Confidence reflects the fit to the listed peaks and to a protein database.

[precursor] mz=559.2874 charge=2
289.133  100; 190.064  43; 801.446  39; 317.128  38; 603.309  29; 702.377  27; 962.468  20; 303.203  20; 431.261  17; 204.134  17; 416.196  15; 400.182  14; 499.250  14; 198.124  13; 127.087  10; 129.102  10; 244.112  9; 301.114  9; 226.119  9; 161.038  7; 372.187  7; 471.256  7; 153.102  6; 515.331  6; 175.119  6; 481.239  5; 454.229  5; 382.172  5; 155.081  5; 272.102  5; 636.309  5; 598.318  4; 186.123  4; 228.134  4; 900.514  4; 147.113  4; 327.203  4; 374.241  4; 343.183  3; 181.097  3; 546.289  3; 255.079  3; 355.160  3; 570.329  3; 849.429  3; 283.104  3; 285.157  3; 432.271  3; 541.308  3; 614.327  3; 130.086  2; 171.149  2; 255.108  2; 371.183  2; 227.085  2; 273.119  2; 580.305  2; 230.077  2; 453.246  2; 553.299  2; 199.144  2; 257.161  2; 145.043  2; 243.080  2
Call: [+57.0215]-C[+57.0215]VVVGDGAVGK 0.75
Neutral mass: 1116.560 Da
Peak identities:
* 147.113 = y(1)
* 204.134 = y(2)
* 303.203 = y(3)
* 374.241 = y(4)
* 431.261 = y(5)
* 546.289 = y(6)
* 603.309 = y(7)
* 702.377 = y(8)
* 801.446 = y(9)
* 900.514 = y(10)
* 317.128 = b(2)
* 416.196 = b(3)
* 129.102 = y(1)-H2O
* 130.086 = y(1)-NH3
* 186.123 = y(2)-H2O
* 343.183 = y(8)-NH3 2+
* 190.064 = a(1)
* 289.133 = a(2)
* 171.149 = internal VV-CO
* 199.144 = internal VV
* 228.134 = internal GAV
* 230.077 = internal GDG
* 285.157 = internal GAVG
* 301.114 = internal GDGA

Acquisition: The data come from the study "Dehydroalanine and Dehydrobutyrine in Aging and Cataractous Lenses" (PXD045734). Organism of origin: Homo sapiens. Conditions of this sample: material: lens fiber cells; extract: urea-insoluble fraction. Proteolysis was carried out with trypsin. Note that the data were acquired on Q Exactive with HCD fragmentation.